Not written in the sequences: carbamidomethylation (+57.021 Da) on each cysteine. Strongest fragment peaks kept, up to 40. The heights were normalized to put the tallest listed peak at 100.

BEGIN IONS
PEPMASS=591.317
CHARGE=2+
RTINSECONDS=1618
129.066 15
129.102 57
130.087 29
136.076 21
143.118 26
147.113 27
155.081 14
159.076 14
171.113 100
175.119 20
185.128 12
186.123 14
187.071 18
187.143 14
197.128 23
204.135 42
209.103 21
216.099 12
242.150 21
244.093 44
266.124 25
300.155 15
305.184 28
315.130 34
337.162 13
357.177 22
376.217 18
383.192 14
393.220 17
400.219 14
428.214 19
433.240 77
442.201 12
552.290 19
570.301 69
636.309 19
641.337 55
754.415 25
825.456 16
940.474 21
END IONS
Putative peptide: LGADALAHGATGK
Estimated probability: 0.99
Could also be: nothing close
Chemical formula: C50H84N16O17
Monoisotopic mass: 1180.6200 Da
Explained intensity: 85%
Cleavages seen: 11 of 12
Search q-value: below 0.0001
From protein: Argininosuccinate synthase (argG, B4F1G8)
Position in protein: 113-125
Measured neutral mass: 1180.619 Da
Order not shown by the fragments: L1-G2
Explained peaks:
m/z 129.066: internal-GA
m/z 129.102: y1-H2O
m/z 130.087: y1-NH3
m/z 143.118: a2
m/z 147.113: y1
m/z 159.076: internal-TG
m/z 171.113: b2
m/z 185.128: internal-AL
m/z 186.123: y2-H2O
m/z 187.071: internal-AD
m/z 204.135: y2
m/z 209.103: internal-AH
m/z 242.150: b3
m/z 244.093: internal-GAD
m/z 266.124: internal-AHG
m/z 300.155: internal-DAL
m/z 305.184: y3
m/z 315.130: internal-GADA
m/z 337.162: internal-AHGA
m/z 357.177: b4
m/z 376.217: y4
m/z 400.219: a5
m/z 428.214: b5
m/z 433.240: y5
m/z 552.290: y6-H2O
m/z 570.301: y6
m/z 641.337: y7
m/z 754.415: y8
m/z 825.456: y9
m/z 940.474: y10

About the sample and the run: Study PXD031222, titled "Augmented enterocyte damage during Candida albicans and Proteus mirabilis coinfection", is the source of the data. Organisms in this study: Candida albicans and Proteus mirabilis HI4320. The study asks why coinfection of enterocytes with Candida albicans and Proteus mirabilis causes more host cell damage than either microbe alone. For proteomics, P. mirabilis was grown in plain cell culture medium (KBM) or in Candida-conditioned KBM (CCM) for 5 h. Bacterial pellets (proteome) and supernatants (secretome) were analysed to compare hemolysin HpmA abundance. Sample conditions: strain: HI4320; medium: KBM cell culture medium; treatment: none (unconditioned medium); time: 5 h. Proteins were digested with trypsin. The mass spectrometer was Q Exactive HF.